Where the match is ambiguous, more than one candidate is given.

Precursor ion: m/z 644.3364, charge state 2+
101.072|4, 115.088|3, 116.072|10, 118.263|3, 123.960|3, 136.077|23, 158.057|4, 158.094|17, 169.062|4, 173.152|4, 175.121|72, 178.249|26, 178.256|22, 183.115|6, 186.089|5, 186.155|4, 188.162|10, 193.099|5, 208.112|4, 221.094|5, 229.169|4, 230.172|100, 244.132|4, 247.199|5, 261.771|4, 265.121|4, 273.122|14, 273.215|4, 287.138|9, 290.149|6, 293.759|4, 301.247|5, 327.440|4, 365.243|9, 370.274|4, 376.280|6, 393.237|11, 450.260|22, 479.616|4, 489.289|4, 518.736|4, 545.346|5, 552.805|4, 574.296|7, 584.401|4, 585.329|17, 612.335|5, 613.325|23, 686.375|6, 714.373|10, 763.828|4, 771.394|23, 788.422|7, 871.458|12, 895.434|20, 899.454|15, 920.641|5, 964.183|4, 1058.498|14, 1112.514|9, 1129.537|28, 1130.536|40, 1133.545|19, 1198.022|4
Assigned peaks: 175.121 y1 +R | 290.149 y2 +D | 574.296 y5 +GQV | 895.434 y8 +GYT | 393.237 b1 +[TMT6plex]-Y | 450.260 b2 +G | 613.325 b3 +Y | 714.373 b4 +T | 771.394 b5 +G | 899.454 b6 +Q | 158.094 y1-NH3 | 273.122 y2-NH3 | 365.243 a1 | 585.329 a3 | 686.375 a4 | 871.458 a6 | 287.138 TGQ internal | 101.072 immonium Q | 136.077 immonium Y | 230.172 intact tag
Peptide matches: {"[TMT6plex]-YGYTGQVDR": "near certain"}
PTMs: a TMT 6/10/11-plex tag on the N-terminus
Elemental formula: C54[13C]4H87N14[15N]O18
Calculated monoisotopic mass: 1286.6458 Da
Share of listed intensity explained: 56%
Bond coverage: 8 of 8
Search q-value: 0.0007
Species: Desulfitobacterium hafniense
Observed mass: 1286.658 Da
Order not fixed by the main ion series: none

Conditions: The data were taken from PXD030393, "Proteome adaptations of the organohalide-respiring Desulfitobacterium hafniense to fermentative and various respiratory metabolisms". Sample origin: Desulfitobacterium hafniense DCB-2. Experimental condition: strain: DCB-2; material: cells; extract: OFF-Gel peptide fraction; fraction: 06. Digestion of the proteins employed trypsin. Spectra were recorded on Orbitrap Fusion Lumos using HCD fragmentation.